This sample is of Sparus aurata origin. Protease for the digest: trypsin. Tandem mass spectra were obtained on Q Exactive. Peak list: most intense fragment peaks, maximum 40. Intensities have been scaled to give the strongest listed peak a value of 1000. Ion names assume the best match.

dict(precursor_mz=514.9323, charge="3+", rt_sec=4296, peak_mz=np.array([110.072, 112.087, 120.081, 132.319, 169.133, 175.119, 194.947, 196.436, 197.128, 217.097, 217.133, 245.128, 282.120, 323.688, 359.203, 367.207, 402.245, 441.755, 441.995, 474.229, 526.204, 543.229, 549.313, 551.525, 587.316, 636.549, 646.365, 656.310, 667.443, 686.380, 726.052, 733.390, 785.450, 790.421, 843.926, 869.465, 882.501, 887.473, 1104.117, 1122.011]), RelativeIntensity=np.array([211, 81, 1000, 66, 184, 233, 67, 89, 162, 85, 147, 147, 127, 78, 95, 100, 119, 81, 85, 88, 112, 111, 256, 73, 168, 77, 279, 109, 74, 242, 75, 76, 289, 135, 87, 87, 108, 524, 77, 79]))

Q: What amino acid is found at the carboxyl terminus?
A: It is arginine (R).

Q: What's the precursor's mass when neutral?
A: A neutral mass of 1541.775 Da follows from (m/z − 1.00728) × 3.

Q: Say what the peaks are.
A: 110.072 (immonium H) | 112.087 (immonium R-NH3) | 120.081 (immonium F) | 175.119 (y1) | 282.120 (int GSH) | 323.688 (y5++) | 367.207 (y6++) | 402.245 (y3) | 526.204 (b5-NH3) | 543.229 (b5) | 549.313 (y4) | 646.365 (y5) | 656.310 (b6) | 733.390 (y6) | 790.421 (y7) | 869.465 (y8-H2O) | 887.473 (y8)

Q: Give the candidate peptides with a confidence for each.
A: FNGSHIPGSPFQVR
Estimated probability: 99%
Probably mixed in: FPVVLDSPR, 2+, precursor 515.29. Ions: 245.128 (b2) | 359.203 (y3) | 474.229 (y4) | 587.316 (y5) | 686.380 (y6) | 785.450 (y7) | 882.501 (y8)